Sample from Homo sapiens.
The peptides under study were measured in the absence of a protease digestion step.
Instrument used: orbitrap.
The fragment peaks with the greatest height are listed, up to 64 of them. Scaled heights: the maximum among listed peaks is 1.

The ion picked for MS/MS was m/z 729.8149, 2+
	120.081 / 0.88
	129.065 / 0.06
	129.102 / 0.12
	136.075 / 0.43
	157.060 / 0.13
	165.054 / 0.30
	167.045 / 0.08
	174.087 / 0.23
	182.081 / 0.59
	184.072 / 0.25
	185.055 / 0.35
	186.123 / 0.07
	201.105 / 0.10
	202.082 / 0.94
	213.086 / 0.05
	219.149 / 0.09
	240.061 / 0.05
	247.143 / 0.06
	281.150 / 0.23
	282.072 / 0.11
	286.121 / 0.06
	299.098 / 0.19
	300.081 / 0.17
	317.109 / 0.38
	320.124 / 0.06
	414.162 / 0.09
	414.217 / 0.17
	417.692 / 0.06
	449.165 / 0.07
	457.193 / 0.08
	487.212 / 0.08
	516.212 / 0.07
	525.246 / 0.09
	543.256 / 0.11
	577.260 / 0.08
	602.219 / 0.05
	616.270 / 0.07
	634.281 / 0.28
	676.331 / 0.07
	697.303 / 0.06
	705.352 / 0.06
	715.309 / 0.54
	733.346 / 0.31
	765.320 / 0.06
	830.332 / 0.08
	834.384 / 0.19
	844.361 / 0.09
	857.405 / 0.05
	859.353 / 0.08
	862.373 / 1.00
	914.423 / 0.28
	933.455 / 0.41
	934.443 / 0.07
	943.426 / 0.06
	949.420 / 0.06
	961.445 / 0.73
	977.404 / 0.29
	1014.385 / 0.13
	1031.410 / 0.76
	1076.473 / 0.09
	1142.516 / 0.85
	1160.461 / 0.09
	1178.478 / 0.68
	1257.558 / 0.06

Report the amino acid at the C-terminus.
That is tyrosine (Y).

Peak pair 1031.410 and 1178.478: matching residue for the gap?
Observed difference: 147.068. Matching residue: phenylalanine (F). Residue mass: 147.068.

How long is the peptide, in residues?
The peptide is 13 residues long.

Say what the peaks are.
ion	m/z
y1	182.081
y2	281.150
y7	857.405
y8	914.423
y10	1142.516
b2	202.082
b3	317.109
b4	414.162
b6	602.219
b8	859.353
b10	1031.410
b10 2+	516.212
b11	1178.478
b2-H2O	184.072
b2-NH3	185.055
b3-H2O	299.098
b3-NH3	300.081
b10-NH3	1014.385
b11-H2O	1160.461
a2	174.087
int GK	186.123
int DP	213.086
int FV-CO	219.149
int FV	247.143
int PMG	286.121
int GDF	320.124
int PMGK	414.217
int EGDF	449.165
int PMGKE	543.256
Imm-F	120.081
Imm-Y	136.075

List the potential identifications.
NSDPMGKEGDFVY
Confidence: very high, 99%
Other candidates: none close

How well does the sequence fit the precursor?
The calculated m/z equals 729.8139; accordingly, the error equals +1.3 ppm.

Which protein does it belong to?
SAM and SH3 domain-containing protein 1 (SASH1, O94885), residues 424 to 436.

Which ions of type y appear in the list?
y1, y2, y7, y8 and y10.

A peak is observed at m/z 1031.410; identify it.
The signal at m/z 1031.410 corresponds to b10, namely the first 10 residues (NSDPMGKEGD), charge 1+.